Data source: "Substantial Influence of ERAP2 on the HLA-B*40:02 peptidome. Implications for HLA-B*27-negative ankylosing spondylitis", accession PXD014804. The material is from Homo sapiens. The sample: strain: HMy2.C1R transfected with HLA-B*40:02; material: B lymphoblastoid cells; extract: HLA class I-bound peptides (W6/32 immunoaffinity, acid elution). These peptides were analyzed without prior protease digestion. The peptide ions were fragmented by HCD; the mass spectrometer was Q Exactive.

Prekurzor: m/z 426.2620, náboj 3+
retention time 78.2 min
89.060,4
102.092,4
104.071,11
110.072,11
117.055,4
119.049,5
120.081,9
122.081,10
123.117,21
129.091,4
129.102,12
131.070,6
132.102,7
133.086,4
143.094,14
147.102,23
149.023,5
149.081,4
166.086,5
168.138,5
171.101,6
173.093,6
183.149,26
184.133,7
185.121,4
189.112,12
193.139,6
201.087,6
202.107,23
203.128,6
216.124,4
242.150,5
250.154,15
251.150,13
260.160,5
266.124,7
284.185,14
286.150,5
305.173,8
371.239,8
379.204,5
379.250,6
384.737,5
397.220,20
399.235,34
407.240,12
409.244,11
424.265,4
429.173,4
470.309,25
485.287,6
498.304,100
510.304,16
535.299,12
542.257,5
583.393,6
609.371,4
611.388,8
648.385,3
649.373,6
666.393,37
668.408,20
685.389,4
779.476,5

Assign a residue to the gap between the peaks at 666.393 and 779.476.
Delta = 113.083; match: leucine or isoleucine (L/I) (residue mass 113.084).

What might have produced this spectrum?
#1 REIVIGVLHQL 99%

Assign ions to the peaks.
132.102 → y1
260.160 → y2
397.220 → y3
510.304 → y4
609.371 → y5
666.393 → y6
779.476 → y7
286.150 → b2
399.235 → b3
498.304 → b4
611.388 → b5
668.408 → b6
242.150 → y2-H2O
649.373 → y6-NH3
371.239 → a3
470.309 → a4
583.393 → a5
251.150 → LH internal
266.124 → HQ internal
407.240 → GVLH internal
110.072 → Imm-H

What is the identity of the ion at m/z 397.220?
m/z 397.220 = y3; the last 3 residues (HQL), charge 1+.